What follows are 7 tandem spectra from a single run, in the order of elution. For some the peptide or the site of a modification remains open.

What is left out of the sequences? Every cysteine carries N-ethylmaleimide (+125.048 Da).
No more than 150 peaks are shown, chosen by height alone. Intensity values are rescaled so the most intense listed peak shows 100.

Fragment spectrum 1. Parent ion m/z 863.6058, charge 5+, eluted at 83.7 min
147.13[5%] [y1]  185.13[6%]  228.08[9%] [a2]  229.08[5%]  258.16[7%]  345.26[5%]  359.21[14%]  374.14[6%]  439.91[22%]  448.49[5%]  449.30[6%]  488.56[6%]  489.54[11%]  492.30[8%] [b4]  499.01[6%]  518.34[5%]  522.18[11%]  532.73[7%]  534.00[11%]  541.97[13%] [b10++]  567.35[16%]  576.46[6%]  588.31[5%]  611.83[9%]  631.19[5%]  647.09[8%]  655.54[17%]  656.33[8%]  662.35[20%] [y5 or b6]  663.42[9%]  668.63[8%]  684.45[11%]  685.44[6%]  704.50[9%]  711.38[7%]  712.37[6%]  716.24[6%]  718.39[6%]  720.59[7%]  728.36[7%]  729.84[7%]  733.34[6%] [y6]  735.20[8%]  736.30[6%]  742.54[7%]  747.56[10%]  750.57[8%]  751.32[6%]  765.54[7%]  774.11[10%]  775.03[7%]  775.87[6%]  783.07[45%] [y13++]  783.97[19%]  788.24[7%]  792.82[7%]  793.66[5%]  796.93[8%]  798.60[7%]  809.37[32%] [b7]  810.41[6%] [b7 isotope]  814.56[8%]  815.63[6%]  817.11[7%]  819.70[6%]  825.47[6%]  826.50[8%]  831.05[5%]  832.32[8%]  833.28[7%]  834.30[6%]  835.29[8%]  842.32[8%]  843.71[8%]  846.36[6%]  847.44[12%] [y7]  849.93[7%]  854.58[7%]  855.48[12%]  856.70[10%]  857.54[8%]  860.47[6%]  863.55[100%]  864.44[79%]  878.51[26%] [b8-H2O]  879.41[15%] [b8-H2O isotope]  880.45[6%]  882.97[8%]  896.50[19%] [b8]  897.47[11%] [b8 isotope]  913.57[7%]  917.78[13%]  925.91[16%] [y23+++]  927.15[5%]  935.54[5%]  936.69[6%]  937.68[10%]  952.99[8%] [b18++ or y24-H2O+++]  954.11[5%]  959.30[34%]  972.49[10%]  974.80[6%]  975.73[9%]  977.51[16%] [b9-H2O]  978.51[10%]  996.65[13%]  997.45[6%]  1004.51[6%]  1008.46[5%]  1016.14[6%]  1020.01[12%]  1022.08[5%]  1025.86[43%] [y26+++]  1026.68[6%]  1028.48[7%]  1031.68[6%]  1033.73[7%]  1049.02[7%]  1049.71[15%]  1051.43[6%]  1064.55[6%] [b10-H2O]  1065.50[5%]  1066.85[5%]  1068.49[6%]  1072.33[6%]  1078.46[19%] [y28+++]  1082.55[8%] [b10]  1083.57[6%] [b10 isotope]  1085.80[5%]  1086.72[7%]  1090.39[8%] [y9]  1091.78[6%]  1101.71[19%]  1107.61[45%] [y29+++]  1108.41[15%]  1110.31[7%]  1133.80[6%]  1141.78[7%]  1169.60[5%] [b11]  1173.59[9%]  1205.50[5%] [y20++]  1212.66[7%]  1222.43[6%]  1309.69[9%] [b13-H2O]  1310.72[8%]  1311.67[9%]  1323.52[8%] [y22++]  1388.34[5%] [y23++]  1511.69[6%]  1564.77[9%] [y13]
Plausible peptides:
  [+42.0106]-VNVHGIFSVSSASLVEVHKSEENEEPM[+15.9949]ETDQNAKEEEK (uncertain)

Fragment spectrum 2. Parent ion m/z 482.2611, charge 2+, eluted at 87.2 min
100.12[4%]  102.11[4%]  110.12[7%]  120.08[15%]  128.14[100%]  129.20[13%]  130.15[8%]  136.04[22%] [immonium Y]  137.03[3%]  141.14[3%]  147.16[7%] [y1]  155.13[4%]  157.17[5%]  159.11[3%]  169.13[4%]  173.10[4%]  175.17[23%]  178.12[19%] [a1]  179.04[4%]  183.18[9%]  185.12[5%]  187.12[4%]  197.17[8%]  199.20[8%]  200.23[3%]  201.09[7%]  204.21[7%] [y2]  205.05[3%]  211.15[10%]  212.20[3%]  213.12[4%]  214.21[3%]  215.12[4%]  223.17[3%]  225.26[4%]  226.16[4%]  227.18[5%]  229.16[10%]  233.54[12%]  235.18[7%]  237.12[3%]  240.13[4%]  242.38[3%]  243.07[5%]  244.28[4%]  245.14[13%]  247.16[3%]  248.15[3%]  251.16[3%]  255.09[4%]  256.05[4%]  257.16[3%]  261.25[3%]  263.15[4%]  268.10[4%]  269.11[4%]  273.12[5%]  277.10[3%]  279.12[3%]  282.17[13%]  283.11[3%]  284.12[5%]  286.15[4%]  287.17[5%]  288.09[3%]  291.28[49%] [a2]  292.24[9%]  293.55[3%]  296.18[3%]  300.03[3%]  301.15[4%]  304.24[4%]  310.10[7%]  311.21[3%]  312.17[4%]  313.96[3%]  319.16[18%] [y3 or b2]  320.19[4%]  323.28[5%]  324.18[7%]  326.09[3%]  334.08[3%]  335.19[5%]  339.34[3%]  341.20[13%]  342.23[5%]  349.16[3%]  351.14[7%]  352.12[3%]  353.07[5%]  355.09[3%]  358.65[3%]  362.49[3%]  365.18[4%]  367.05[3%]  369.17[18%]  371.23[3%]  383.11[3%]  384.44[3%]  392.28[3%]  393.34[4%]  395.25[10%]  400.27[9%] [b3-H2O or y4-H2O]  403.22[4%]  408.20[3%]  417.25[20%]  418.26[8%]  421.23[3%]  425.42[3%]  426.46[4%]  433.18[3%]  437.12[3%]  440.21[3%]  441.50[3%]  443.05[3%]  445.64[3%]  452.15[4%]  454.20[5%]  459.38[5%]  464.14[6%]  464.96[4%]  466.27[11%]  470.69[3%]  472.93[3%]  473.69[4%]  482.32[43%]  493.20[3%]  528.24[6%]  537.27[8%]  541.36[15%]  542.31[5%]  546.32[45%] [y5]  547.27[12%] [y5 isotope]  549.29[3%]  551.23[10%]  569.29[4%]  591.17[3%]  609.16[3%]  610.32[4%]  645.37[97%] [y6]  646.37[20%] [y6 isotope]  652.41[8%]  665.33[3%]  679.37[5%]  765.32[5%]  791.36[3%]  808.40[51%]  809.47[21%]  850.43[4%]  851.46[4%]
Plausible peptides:
  [+42.0106]-YIVQVDGK (probable)

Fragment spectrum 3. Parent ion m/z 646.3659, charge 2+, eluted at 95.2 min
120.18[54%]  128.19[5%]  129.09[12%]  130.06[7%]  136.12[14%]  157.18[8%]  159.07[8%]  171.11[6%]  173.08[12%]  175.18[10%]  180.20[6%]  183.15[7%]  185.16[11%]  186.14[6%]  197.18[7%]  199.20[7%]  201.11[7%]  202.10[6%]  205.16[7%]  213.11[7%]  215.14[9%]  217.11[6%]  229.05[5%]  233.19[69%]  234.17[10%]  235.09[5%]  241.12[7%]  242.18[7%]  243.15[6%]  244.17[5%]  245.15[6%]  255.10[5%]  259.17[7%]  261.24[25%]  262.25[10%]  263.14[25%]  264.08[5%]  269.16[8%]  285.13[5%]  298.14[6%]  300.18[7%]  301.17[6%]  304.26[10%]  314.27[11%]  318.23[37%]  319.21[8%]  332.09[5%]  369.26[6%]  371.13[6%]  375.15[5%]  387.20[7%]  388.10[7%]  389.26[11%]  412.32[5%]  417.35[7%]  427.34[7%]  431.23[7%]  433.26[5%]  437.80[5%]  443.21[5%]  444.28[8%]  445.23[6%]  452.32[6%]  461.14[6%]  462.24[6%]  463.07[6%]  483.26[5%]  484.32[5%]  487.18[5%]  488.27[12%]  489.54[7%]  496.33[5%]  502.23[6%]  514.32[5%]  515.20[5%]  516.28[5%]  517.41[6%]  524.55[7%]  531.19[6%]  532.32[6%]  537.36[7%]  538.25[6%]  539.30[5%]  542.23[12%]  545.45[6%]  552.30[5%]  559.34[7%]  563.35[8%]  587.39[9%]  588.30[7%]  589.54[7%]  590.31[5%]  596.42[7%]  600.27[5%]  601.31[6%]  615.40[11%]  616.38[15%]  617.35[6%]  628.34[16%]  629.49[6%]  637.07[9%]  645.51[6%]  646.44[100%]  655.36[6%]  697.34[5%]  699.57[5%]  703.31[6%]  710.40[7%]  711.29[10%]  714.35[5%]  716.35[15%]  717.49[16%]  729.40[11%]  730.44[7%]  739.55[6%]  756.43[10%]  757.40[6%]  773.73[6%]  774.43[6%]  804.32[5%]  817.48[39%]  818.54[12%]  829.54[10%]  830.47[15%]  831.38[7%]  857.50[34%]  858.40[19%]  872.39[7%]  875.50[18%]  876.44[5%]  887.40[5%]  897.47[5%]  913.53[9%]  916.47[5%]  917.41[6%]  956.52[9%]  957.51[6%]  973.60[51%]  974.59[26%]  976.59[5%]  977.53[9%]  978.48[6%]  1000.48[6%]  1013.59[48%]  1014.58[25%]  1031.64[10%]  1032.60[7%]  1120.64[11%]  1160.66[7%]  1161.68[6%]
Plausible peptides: unknown

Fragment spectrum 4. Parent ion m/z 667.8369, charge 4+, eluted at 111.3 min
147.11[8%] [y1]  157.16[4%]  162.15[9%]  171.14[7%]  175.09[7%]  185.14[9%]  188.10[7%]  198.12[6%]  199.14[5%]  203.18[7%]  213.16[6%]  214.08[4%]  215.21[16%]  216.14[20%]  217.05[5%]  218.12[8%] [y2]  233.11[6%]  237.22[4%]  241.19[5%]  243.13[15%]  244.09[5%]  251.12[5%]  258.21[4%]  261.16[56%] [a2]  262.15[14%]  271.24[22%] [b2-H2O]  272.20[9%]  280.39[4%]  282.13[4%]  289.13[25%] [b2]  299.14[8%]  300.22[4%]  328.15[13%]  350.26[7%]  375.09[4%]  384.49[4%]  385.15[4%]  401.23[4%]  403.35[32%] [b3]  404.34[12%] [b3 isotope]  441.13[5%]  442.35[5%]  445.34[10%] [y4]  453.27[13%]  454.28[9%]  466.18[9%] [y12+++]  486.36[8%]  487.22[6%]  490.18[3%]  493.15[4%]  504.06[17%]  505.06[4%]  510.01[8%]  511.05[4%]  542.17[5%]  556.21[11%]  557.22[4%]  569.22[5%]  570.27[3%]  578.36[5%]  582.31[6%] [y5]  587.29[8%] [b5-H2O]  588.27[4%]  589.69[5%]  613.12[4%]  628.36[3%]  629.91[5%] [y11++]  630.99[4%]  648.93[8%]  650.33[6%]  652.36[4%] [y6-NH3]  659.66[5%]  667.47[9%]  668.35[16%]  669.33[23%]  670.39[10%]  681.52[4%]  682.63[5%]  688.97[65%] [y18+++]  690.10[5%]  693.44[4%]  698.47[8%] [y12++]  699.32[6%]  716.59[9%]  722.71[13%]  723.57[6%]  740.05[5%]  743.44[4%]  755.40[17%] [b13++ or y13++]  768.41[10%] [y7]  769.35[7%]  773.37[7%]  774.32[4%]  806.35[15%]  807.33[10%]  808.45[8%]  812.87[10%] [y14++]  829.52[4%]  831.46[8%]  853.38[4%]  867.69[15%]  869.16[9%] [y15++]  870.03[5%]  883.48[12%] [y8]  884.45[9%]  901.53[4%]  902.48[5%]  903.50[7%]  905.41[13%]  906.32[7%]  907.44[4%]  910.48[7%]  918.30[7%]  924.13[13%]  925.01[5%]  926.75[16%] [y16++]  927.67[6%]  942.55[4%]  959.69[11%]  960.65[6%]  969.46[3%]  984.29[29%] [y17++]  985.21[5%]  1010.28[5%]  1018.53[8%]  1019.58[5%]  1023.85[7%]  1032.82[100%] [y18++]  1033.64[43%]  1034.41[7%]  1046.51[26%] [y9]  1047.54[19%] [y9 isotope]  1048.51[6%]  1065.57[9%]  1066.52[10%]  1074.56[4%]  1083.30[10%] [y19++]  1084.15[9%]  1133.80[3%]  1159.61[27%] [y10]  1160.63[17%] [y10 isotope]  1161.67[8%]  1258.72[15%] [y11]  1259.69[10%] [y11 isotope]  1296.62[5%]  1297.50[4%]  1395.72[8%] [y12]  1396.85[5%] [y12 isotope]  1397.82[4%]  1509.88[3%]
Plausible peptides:
  [+42.0106]-VFNTTPDDLDLHVIYDVSHNIAK (favoured)

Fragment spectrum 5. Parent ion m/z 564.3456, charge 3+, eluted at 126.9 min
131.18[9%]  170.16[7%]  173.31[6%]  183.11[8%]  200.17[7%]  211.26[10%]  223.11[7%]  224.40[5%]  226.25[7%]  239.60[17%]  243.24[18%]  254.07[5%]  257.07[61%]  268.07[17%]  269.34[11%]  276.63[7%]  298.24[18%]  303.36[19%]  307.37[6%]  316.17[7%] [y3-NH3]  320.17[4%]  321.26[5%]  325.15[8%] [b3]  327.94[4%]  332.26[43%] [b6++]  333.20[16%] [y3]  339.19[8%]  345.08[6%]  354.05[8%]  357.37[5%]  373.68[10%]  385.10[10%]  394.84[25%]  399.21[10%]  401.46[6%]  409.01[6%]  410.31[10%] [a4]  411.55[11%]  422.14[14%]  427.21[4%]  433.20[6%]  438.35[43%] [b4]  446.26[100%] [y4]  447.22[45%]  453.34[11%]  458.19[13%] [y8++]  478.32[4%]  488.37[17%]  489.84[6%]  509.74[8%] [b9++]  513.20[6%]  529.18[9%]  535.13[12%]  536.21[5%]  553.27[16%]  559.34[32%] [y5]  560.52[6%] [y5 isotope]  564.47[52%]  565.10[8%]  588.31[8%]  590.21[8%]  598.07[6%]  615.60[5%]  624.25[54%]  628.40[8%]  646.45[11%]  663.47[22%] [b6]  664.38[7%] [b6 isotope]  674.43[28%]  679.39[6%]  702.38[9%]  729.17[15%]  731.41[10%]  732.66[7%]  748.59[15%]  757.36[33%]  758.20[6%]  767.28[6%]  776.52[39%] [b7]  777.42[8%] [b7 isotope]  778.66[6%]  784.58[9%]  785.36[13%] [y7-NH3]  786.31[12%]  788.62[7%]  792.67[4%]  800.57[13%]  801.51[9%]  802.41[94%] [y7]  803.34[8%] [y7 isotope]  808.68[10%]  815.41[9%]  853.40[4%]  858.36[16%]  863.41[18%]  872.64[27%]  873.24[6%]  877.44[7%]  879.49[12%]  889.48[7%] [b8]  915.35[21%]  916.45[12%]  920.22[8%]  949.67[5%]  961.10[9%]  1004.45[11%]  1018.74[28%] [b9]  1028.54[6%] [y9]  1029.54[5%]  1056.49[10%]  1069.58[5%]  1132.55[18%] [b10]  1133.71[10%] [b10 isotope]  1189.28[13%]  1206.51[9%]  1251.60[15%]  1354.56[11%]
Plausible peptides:
  [+26.0157]-KGLLPQILENLLSAR (uncertain)

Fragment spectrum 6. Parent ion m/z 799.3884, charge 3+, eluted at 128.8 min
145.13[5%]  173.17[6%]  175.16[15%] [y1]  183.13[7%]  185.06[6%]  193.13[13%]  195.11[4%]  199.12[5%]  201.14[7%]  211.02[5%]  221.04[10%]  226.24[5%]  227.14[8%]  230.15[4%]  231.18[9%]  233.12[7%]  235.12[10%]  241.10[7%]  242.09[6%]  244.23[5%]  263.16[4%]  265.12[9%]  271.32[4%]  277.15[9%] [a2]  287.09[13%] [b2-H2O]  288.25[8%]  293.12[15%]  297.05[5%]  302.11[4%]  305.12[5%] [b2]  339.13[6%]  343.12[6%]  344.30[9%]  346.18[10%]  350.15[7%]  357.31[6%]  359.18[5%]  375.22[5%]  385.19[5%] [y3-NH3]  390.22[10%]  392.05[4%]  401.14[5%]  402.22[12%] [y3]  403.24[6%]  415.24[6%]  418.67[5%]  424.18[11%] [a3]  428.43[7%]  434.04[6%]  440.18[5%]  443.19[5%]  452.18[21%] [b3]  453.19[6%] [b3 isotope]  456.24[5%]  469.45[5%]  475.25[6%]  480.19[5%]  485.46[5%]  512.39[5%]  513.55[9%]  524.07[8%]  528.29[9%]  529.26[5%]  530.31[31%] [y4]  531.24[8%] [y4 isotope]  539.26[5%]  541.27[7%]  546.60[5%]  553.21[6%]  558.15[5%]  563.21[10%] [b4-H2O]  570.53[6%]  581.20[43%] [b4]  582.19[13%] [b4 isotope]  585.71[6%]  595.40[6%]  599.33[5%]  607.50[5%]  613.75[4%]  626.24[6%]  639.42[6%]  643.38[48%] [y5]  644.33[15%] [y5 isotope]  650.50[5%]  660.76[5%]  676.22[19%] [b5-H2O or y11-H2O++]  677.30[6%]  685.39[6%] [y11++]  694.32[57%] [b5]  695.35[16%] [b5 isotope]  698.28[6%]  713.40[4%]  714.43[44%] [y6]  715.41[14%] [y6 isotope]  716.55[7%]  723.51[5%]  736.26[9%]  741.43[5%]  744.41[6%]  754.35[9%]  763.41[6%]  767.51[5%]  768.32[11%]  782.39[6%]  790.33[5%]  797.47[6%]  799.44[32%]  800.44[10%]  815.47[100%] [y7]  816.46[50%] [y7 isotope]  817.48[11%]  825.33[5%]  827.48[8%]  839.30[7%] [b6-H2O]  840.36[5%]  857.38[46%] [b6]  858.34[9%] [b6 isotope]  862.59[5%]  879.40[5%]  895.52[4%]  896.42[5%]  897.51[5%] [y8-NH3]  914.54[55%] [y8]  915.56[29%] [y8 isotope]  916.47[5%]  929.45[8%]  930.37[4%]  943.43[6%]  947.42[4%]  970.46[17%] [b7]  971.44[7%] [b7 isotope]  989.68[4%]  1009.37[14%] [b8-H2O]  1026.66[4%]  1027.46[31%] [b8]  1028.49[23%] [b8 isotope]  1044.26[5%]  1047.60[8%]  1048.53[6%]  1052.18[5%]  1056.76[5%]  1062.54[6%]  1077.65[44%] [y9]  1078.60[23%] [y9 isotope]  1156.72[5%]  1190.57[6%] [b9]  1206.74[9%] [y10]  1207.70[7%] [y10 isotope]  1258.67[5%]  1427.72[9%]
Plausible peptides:
  [+42.0106]-M[+15.9949]DFELYLGYEYVTALQNLR (uncertain)

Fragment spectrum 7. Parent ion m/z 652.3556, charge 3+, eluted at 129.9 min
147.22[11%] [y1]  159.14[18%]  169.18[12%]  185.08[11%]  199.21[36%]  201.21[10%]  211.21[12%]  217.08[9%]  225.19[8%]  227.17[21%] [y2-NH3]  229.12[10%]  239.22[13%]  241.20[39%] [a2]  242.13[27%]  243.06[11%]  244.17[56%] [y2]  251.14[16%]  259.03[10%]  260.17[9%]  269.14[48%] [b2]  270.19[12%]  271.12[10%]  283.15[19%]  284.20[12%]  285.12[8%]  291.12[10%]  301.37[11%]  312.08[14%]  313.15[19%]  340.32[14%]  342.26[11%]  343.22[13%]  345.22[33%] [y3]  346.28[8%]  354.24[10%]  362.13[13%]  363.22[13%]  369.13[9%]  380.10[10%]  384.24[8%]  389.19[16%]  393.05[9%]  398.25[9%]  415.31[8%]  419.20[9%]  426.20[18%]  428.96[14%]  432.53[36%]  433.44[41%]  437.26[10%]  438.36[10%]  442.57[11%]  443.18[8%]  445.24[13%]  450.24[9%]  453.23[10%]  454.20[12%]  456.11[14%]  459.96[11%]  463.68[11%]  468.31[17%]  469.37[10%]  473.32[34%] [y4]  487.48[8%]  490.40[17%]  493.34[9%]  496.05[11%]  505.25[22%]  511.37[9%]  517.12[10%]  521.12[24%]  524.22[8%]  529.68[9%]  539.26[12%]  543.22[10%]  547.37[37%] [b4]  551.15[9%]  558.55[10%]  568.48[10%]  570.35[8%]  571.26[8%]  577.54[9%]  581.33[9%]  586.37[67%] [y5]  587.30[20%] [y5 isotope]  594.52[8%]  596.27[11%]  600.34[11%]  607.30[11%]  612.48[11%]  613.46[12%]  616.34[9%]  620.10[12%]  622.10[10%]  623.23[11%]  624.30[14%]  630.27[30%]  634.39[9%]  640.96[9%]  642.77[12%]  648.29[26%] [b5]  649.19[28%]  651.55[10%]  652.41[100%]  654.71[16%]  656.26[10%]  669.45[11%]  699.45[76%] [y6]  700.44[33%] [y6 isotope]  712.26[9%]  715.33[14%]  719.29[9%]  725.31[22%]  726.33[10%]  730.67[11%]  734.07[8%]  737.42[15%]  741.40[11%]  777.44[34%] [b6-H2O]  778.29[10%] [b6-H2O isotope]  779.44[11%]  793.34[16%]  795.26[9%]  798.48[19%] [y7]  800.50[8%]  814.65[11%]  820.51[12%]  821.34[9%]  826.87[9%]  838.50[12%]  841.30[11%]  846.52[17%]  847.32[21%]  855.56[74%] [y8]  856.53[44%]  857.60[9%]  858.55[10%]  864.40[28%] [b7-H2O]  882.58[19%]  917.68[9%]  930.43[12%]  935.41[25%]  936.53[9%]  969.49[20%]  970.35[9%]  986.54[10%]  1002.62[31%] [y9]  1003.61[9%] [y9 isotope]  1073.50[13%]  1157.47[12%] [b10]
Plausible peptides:
  [+42.0106]-LLYDTFSAFGVILQTPK (probable)

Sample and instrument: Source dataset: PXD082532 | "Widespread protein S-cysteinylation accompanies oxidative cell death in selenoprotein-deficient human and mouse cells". The study's record names Homo sapiens and Mus musculus. The study asks whether disrupting selenocysteine metabolism upstream of GPX4 drives oxidative cell death, measuring protein S-cysteinylation. PSTK-knockout human HT-1080 cells and Txnrd1-knockout mouse Pfa1 cells were treated with or without buthionine sulfoximine to deplete glutathione, in the presence of liproxstatin-1, and cysteinylated, NEM-capped and unmodified cysteines were quantified in the same run. Experimental condition: extract: in-gel tryptic digest. Protease for the digest: trypsin. Recorded with HCD fragmentation (instrument: Orbitrap Fusion Lumos). MS2 resolution: low (0.5 m/z tolerance).